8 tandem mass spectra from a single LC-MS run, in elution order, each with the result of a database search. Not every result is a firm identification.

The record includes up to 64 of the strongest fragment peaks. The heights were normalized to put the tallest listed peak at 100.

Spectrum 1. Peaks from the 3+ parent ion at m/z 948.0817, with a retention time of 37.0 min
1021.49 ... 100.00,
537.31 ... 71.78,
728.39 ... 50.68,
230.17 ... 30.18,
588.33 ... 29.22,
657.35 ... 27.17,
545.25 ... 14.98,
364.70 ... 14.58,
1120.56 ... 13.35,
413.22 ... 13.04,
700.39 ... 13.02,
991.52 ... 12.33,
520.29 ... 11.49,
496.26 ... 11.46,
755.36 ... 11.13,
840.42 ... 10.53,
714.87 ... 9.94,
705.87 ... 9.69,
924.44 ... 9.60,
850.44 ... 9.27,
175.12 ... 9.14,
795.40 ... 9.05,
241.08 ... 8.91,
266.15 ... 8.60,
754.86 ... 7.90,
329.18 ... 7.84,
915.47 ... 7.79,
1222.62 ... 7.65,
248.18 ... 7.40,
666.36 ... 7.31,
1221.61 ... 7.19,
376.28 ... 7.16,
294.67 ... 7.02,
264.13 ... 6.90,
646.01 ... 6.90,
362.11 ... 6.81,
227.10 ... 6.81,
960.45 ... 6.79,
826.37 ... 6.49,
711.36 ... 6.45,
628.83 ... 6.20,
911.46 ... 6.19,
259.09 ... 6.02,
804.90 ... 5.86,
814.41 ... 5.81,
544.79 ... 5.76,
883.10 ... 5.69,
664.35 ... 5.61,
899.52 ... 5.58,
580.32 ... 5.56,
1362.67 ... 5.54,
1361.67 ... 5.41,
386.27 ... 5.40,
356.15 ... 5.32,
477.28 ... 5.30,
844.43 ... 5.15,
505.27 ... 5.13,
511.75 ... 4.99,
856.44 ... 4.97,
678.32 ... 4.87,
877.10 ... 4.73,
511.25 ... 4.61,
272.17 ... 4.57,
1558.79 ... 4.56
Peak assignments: 175.12 (y1), 227.10 (PE internal), 230.17 (intact tag), 241.08 (EE-H2O internal), 259.09 (EE internal), 266.15 (APP internal), 272.17 (y2), 294.67 (b3^2+), 329.18 (b4-H3PO4^2+), 356.15 (PEE internal), 362.11 (PPS(+79.97) internal), 364.70 (b5-H3PO4^2+), 386.27 (b1), 413.22 (b6-H3PO4^2+), 511.25 (y9^2+), 511.75 (y9^2+ iso1), 520.29 (y5-NH3), 537.31 (y5), 545.25 (b8-H3PO4^2+), 588.33 (b3), 657.35 (b4-H3PO4), 666.36 (y6), 728.39 (b5-H3PO4), 795.40 (y7), 826.37 (b5), 924.44 (y8), 1021.49 (y9), 1120.56 (y10), 1221.61 (y11), 1222.62 (y11 iso1), 1361.67 (y13-H3PO4), 1362.67 (y13-H3PO4 iso1)
Peptide candidates:
#1 (+229.16)-RSDS(+79.97)APPS(+79.97)PVS(+79.97)ATVPEEEPPAPR | 0.95
#2 (+229.16)-RSDS(+79.97)APPS(+79.97)PVSAT(+79.97)VPEEEPPAPR | 0.05
Same sequence; the site is what is uncertain.
Chemical formula: C109[13C]4H184N30[15N]O48P3
Explained intensity: 69%
Order taken from the database: S2-D3, S4-A5, P6-A12, P19-A21

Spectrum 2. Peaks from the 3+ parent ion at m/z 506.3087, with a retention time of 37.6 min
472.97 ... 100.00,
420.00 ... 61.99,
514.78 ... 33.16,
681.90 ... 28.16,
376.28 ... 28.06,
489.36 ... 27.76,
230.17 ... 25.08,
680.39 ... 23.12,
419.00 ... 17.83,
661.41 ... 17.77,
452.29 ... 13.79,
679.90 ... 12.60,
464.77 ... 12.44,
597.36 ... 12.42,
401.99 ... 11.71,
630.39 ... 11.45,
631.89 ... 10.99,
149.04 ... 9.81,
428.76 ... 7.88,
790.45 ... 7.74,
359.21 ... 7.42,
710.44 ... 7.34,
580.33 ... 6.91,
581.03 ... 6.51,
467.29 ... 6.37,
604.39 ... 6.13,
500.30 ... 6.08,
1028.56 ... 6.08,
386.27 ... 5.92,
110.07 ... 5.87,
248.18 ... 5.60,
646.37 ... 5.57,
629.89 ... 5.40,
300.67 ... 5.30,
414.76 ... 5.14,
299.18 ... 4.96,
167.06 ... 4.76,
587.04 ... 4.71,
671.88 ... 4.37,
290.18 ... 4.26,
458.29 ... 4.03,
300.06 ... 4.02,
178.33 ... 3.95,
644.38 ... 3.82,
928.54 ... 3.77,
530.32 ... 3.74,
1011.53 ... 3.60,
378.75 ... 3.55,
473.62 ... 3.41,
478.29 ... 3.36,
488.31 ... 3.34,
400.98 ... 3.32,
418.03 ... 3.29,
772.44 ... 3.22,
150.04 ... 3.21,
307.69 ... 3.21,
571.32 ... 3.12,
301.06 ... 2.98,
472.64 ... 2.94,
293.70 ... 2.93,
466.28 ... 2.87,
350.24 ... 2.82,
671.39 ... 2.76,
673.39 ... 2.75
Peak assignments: 230.17 (intact tag), 299.18 (b2-NH3^2+), 307.69 (b2^2+), 376.28 (y1), 386.27 (b1), 428.76 (b4^2+), 489.36 (y2), 500.30 (parent-H2O^3+), 514.78 (b6^2+), 571.32 (b7^2+), 597.36 (b2-NH3), 604.39 (y3), 644.38 (y4-NH3), 661.41 (y4), 710.44 (b3-NH3), 772.44 (y5-H2O), 790.45 (y5), 1011.53 (b6-NH3), 1028.56 (b6)
Peptide candidates:
#1 (+229.16)-RK(+100.02)LEGDLK(+229.16) | 0.90
Chemical formula: C61[13C]8H119N15[15N]2O20
Explained intensity: 32%
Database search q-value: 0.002
Order taken from the database: none

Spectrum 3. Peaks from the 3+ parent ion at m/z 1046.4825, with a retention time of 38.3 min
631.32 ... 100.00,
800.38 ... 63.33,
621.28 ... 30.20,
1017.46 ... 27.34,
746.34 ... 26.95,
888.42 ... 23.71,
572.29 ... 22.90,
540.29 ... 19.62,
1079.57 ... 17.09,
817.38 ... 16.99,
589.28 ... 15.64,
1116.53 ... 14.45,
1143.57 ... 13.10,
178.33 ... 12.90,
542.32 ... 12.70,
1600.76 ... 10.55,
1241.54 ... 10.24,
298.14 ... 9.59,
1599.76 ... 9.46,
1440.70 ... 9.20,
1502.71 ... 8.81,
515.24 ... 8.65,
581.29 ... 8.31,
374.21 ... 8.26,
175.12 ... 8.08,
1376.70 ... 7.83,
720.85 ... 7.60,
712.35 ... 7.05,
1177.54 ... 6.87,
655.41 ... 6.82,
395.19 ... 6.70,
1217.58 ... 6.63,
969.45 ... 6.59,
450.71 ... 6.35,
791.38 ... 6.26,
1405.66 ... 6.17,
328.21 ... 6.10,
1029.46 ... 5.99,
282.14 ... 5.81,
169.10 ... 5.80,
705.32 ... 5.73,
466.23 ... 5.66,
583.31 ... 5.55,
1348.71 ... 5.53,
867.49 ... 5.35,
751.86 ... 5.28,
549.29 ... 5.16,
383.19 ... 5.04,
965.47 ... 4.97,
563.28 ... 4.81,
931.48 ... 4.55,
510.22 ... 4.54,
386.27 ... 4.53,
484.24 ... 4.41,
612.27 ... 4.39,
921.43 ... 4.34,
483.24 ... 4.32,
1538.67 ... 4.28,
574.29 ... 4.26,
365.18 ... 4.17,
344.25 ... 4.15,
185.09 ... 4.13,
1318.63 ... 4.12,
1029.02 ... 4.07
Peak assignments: 169.10 (PA internal), 175.12 (y1), 185.09 (PS internal), 282.14 (PPS internal), 298.14 (PAE internal), 328.21 (b4-H3PO4^2+), 374.21 (y3), 383.19 (PPST internal), 386.27 (b1), 395.19 (PAEP internal), 450.71 (b5^2+), 484.24 (PPSTT internal), 510.22 (PDPAE internal), 515.24 (b6^2+), 542.32 (b3-H3PO4), 572.29 (b8-H3PO4^2+), 574.29 (y5), 583.31 (PPSTTV internal), 612.27 (b8-H2O^2+), 621.28 (b8^2+), 631.32 (y6), 655.41 (b4-H3PO4), 705.32 (b10^2+), 720.85 (b11-H3PO4^2+), 746.34 (y7), 751.86 (y15^2+), 791.38 (y16-H2O^2+), 800.38 (y16^2+), 817.38 (y8), 888.42 (y9), 931.48 (b6-H3PO4), 965.47 (b6-CH4SO), 1017.46 (y10), 1029.46 (b6), 1116.53 (y11), 1143.57 (b8-H3PO4), 1177.54 (b8-CH4SO), 1217.58 (y12), 1241.54 (b8), 1318.63 (y13), 1405.66 (y14), 1440.70 (b11-H3PO4), 1502.71 (y15), 1538.67 (b11), 1599.76 (y16), 1600.76 (y16 iso1)
Peptide candidates:
#1 (+229.16)-RSS(+79.97)LM(+15.99)EPDPAEPPSTTVEAAN(+0.98)GAEQAR | 0.90
Chemical formula: C123[13C]4H207N35[15N]O52PS
Explained intensity: 80%
Order taken from the database: S2-M5, P7-D8, P9-A10, A23-E24, Q25-A26

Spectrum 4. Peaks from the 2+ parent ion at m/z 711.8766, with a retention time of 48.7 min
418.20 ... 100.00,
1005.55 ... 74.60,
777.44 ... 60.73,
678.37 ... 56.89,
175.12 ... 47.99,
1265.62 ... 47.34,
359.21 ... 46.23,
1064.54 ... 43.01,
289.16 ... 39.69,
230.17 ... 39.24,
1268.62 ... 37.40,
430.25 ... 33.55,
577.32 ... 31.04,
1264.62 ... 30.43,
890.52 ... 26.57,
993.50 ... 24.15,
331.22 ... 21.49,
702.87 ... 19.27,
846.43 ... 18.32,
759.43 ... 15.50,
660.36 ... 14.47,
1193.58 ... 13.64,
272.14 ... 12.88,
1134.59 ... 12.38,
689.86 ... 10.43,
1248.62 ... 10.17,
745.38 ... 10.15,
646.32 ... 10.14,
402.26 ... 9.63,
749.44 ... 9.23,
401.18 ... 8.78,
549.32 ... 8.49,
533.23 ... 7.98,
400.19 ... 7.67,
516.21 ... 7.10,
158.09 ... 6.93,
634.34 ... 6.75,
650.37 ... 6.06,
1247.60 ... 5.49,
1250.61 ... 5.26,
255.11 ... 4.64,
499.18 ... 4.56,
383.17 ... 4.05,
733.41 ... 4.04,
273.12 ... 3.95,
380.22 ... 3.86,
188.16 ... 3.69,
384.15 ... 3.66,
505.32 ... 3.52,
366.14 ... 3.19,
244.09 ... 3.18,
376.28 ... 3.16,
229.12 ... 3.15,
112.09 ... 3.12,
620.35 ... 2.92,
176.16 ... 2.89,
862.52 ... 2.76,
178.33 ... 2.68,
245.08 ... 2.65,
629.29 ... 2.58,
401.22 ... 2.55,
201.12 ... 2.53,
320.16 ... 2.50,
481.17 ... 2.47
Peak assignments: 112.09 (R-NH3 immonium), 158.09 (y1-NH3), 175.12 (y1), 201.12 (TV internal), 229.12 (ID internal), 230.17 (intact tag), 244.09 (Q(+0.98)N internal), 245.08 (DQ(+0.98) internal), 272.14 (y2-NH3), 289.16 (y2), 320.16 (AFT internal), 331.22 (a1), 359.21 (b1), 400.19 (y3-H2O), 401.18 (y3-NH3), 402.26 (a2), 418.20 (y3), 430.25 (b2), 516.21 (y4-NH3), 533.23 (y4), 549.32 (a3), 577.32 (b3), 629.29 (y5-NH3), 646.32 (y5), 650.37 (a4), 660.36 (b4-H2O), 678.37 (b4), 702.87 (parent-H2O^2+), 745.38 (y6), 749.44 (a5), 759.43 (b5-H2O), 777.44 (b5), 846.43 (y7), 862.52 (a6), 890.52 (b6), 993.50 (y8), 1005.55 (b7), 1064.54 (y9), 1134.59 (b8), 1248.62 (b9)
Peptide candidates:
#1 (+229.16)-EAFTVIDQ(+0.98)NR | 0.95
Chemical formula: C59[13C]4H100N15[15N]O21
Explained intensity: 80%
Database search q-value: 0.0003
Order taken from the database: none

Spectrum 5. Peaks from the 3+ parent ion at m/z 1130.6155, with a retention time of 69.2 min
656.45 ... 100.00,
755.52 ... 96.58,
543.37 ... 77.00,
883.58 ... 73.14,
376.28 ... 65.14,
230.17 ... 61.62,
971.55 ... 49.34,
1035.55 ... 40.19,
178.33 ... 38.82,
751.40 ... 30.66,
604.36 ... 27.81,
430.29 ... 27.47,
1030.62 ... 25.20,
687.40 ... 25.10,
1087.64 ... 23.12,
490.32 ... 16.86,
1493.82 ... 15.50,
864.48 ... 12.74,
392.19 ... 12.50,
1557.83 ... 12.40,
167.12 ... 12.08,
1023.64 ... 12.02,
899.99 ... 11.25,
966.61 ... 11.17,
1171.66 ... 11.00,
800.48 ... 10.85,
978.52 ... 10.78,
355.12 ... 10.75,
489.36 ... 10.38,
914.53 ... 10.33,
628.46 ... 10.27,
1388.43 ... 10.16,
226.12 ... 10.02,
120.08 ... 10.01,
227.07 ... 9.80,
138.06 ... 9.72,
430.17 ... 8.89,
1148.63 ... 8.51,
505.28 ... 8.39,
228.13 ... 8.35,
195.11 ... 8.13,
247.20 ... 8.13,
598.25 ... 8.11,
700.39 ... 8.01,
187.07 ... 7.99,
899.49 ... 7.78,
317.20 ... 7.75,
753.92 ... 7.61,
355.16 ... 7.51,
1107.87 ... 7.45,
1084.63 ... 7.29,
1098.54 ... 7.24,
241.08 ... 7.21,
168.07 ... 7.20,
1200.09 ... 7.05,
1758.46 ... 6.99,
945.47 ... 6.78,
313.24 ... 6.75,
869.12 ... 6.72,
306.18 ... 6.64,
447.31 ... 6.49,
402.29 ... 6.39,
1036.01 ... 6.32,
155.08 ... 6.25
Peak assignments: 155.08 (GP internal), 226.12 (PQ internal), 228.13 (VQ internal), 230.17 (intact tag), 317.20 (b1), 355.16 (PQE internal), 376.28 (y1), 402.29 (a2), 430.29 (b2), 490.32 (y2), 543.37 (b3), 598.25 (PQEEN internal), 604.36 (y3), 628.46 (a4), 656.45 (b4), 687.40 (y4-CH4SO), 751.40 (y4), 755.52 (b5), 800.48 (y5-CH4SO), 864.48 (y5), 883.58 (b6), 914.53 (y6-CH4SO), 971.55 (y7-CH4SO), 978.52 (y6), 1035.55 (y7), 1084.63 (y8-CH4SO), 1148.63 (y8), 1171.66 (y9-CH4SO)
Peptide candidates:
#1 (+229.16)-SLLIVQMGPQEENLMIQSIGNIM(+15.99)NNK(+229.16) isolated at M+1 | 0.85
#2 (+229.16)-SLLIVQMGPQEEN(+0.98)LMIQSIGNIM(+15.99)NNK(+229.16) | 0.10
Deamidation and a 13C precursor both add about 1 Da.
Chemical formula: C140[13C]8H252N36[15N]2O45S3
Explained intensity: 68%
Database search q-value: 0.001
Order taken from the database: M7-S18

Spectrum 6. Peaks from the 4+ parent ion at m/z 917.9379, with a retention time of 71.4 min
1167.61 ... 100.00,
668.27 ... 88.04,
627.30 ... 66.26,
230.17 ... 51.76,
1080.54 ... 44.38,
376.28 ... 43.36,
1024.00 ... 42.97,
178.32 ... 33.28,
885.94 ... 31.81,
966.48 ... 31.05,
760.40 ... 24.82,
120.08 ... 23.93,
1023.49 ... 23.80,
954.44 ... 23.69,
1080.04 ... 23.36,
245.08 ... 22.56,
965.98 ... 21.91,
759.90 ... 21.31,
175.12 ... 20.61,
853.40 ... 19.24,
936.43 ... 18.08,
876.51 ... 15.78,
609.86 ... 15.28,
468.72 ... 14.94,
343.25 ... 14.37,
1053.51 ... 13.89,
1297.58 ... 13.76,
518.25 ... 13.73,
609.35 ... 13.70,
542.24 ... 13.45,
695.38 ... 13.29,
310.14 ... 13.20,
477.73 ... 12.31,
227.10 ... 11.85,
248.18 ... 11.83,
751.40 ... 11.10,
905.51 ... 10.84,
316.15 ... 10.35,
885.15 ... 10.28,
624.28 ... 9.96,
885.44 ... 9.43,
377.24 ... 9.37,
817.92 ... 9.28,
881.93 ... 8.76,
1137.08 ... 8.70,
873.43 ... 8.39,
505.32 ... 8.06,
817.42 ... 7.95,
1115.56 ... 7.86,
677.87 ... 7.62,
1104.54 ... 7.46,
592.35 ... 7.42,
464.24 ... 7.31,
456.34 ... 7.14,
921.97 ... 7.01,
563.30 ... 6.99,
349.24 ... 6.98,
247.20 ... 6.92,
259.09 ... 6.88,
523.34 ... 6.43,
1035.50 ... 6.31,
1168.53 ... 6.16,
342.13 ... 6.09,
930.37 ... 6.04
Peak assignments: 175.12 (y1), 230.17 (intact tag), 316.15 (TVD internal), 464.24 (b2), 542.24 (PETVD internal), 563.30 (b3-CH4SO), 609.35 (y9^2+), 609.86 (y9^2+ iso1), 627.30 (b3), 695.38 (y11^2+), 759.90 (y12^2+), 760.40 (y12^2+ iso1), 817.42 (y13^2+), 817.92 (y13^2+ iso1), 853.40 (b5), 876.51 (y6), 881.93 (y14^2+), 936.43 (b6-H2O), 954.44 (b6), 965.98 (y16-H3PO4^2+), 966.48 (y16-H3PO4^2+ iso1), 1023.49 (y17-H3PO4^2+), 1024.00 (y17-H3PO4^2+ iso1), 1035.50 (b7-H2O), 1053.51 (b7), 1080.04 (y18-H3PO4^2+), 1080.54 (y18-H3PO4^2+ iso1), 1104.54 (b8-CH4SO), 1168.53 (b8), 1297.58 (b9)
Peptide candidates:
#1 (+229.16)-M(+15.99)SYPETVDEILDVS(+79.97)EDEGDELVGSK(+229.16)AER isolated at M+2 | 0.99
Chemical formula: C146[13C]8H247N34[15N]2O62PS
Explained intensity: 50%
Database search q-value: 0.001
Order taken from the database: M1-S2, P4-E5, I10-S14, G18-D19, E20-V22, G23-E27

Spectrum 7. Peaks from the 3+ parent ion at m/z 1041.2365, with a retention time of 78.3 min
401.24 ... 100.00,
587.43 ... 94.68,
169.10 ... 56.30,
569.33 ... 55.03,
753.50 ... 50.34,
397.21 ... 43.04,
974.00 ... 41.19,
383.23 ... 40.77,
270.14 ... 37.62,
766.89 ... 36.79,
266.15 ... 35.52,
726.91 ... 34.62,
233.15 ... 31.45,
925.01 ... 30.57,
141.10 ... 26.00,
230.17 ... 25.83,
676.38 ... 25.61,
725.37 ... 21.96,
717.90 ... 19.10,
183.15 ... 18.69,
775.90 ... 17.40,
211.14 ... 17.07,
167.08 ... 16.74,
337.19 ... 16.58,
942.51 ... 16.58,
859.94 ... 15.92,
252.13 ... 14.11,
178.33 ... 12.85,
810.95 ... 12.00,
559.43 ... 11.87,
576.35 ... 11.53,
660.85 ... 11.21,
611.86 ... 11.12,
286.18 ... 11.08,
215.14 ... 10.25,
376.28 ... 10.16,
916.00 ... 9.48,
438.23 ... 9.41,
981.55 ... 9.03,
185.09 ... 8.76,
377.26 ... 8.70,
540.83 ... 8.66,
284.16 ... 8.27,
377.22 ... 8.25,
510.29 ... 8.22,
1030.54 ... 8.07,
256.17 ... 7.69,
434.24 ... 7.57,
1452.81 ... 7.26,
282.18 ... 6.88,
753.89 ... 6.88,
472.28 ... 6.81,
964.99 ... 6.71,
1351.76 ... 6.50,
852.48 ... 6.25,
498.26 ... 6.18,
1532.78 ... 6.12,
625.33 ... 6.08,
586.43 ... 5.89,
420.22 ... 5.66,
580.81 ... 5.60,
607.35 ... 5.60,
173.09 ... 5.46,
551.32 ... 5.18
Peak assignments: 141.10 (PA-CO internal), 167.08 (PS-H2O internal), 169.10 (PA internal), 173.09 (AT internal), 183.15 (LP-CO internal), 185.09 (PS internal), 211.14 (LP internal), 215.14 (y2-H2O), 230.17 (intact tag), 233.15 (y2), 252.13 (TPA-H2O internal), 266.15 (PAP internal), 270.14 (TPA internal), 282.18 (PAL internal), 284.16 (PSV internal), 286.18 (y3-H2O), 337.19 (PAPA internal), 377.26 (b3-H2O^2+), 383.23 (y4-H2O), 397.21 (PALD internal), 401.24 (y4), 438.23 (PAPAT internal), 472.28 (y5), 510.29 (PALDL internal), 540.83 (b6-H3PO4^2+), 551.32 (y6-H2O), 559.43 (a1), 569.33 (y6), 576.35 (b7-H3PO4^2+), 580.81 (b6-H2O^2+), 587.43 (b1), 607.35 (PALDLP internal), 611.86 (b8-H3PO4^2+), 625.33 (b7^2+), 660.85 (b8^2+), 676.38 (b9-H3PO4^2+), 725.37 (b9^2+), 726.91 (b10-H3PO4^2+), 753.50 (b3-H2O), 766.89 (b10-H2O^2+), 775.90 (b10^2+), 810.95 (b12-H3PO4^2+), 852.48 (y9), 859.94 (b12^2+), 925.01 (b14-H3PO4^2+), 964.99 (b14-H2O^2+), 974.00 (b14^2+), 981.55 (b15-H3PO4^2+), 1030.54 (b15^2+), 1351.76 (b9-H3PO4), 1452.81 (b10-H3PO4), 1532.78 (b10-H2O)
Peptide candidates:
#1 (+229.16)-K(+229.16)PSPT(+79.97)Q(+0.98)AAETPALDLPLPSVPAPATL | 0.90
Chemical formula: C133[13C]8H232N29[15N]2O45P
Explained intensity: 91%
Order taken from the database: P2-A7, P11-A12, L13-D14, P16-L17, P18-V20, P23-A24, T25-L26

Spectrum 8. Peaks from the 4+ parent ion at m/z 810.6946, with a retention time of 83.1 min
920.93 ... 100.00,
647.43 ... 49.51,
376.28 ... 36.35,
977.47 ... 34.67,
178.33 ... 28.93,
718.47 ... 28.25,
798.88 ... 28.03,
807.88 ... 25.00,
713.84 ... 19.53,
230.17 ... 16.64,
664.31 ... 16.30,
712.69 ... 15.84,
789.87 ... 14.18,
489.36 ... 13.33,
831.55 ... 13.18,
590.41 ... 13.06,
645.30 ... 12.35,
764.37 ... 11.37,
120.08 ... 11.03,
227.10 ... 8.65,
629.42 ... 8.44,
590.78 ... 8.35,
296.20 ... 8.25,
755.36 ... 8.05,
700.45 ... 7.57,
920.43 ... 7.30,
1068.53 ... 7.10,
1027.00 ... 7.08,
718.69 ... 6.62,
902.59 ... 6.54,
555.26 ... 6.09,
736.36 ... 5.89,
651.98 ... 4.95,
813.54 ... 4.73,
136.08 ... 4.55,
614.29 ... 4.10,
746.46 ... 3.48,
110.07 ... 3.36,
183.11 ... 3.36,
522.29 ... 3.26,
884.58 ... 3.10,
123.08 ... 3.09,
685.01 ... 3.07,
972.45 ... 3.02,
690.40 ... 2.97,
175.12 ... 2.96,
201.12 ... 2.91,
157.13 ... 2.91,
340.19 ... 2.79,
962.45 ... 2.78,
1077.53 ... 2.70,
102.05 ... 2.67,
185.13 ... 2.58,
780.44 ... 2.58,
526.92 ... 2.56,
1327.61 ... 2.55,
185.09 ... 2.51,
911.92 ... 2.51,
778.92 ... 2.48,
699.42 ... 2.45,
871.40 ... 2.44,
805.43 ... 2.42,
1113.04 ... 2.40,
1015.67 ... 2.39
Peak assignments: 102.05 (E immonium), 110.07 (H immonium), 120.08 (F immonium), 157.13 (AL-CO internal), 183.11 (VT-H2O internal), 185.09 (SP internal), 185.13 (AL internal), 201.12 (VT internal), 227.10 (PE internal), 230.17 (intact tag), 340.19 (PEI internal), 376.28 (y1), 489.36 (y2), 555.26 (b8^2+), 590.41 (y3), 590.78 (b9^2+), 629.42 (y4-H2O), 645.30 (b4), 647.43 (y4), 664.31 (b10^2+), 700.45 (y12^2+), 713.84 (b11^2+), 718.47 (y5), 755.36 (b12-H2O^2+), 764.37 (b12^2+), 798.88 (b13-H2O^2+), 807.88 (b13^2+), 813.54 (y6-H2O), 831.55 (y6), 871.40 (b6), 884.58 (y7-H2O), 902.59 (y7), 911.92 (b15-H2O^2+), 920.93 (b15^2+), 972.45 (b7), 977.47 (b16^2+), 1015.67 (y8), 1027.00 (b17^2+), 1068.53 (b18-H2O^2+), 1077.53 (b18^2+), 1113.04 (b19^2+), 1327.61 (b10)
Peptide candidates:
#1 (+229.16)-N(+0.98)DANPETHAFVTSPEIVTALAIAGTLK(+229.16) | 0.55
#2 (+229.16)-NDAN(+0.98)PETHAFVTSPEIVTALAIAGTLK(+229.16) | 0.45
Same sequence; the site is what is uncertain.

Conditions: The origin of the sample is Mus musculus. The study asks how the natural compound Corylin delays aging in mice, using proteome, phosphoproteome and lysine acetylome profiling of quadriceps, kidney and liver from male and female mice. Young, aged, and aged Corylin-treated mice are compared, with samples multiplexed by TMT 10-plex labeling alongside a pooled reference channel. These runs are the phosphoproteome part. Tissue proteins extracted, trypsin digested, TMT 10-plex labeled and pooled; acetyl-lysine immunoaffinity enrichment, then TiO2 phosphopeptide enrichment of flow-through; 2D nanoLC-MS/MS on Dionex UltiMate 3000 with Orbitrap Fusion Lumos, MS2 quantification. Sample details: strain: C57BL/6J; material: quadriceps muscle; extract: TiO2 phosphopeptide enrichment (acetyl-lysine flow-through); sex: male; mixed groups: young, aged, aged + Corylin, pooled reference. Protease for the digest: trypsin. Acquisition instrument: Orbitrap Fusion Lumos.